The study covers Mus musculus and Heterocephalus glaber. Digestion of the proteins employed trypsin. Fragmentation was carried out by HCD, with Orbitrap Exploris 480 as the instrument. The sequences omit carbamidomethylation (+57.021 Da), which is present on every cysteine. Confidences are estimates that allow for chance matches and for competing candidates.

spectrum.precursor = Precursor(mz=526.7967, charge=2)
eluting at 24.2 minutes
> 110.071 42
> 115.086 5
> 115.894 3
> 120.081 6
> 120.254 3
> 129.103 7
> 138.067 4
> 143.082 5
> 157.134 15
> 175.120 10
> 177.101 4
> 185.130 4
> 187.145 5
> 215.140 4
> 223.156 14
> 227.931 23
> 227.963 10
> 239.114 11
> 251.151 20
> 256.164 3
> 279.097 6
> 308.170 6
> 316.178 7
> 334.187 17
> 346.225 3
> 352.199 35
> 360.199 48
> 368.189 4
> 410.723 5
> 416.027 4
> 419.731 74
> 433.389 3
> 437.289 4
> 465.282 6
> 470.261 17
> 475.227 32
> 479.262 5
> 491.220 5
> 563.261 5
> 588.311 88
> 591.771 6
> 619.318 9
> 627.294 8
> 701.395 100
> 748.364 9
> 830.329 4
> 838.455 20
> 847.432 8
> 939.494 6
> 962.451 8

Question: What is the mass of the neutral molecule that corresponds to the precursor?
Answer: 1051.579 Da, from (m/z − 1.00728) × 2.

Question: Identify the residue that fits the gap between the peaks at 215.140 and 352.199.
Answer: The difference is 137.059, which corresponds to histidine (H), residue mass 137.059.

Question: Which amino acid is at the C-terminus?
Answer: Arginine, symbol R.

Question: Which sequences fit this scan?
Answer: LTHLLDGGAR
Conf.: 99%
Other candidates: none

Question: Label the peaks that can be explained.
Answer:
* 175.120 = y1
* 360.199 = y4
* 475.227 = y5
* 588.311 = y6
* 701.395 = y7
* 838.455 = y8
* 419.731 = y8²⁺
* 939.494 = y9
* 215.140 = b2
* 352.199 = b3
* 465.282 = b4
* 410.723 = y8-H2O²⁺
* 334.187 = b3-H2O
* 187.145 = a2
* 437.289 = a4
* 223.156 = int. HL-CO
* 239.114 = int. TH
* 251.151 = int. HL
* 479.262 = int. HLLD
* 110.071 = immonium H

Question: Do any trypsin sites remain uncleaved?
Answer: No missed cleavages.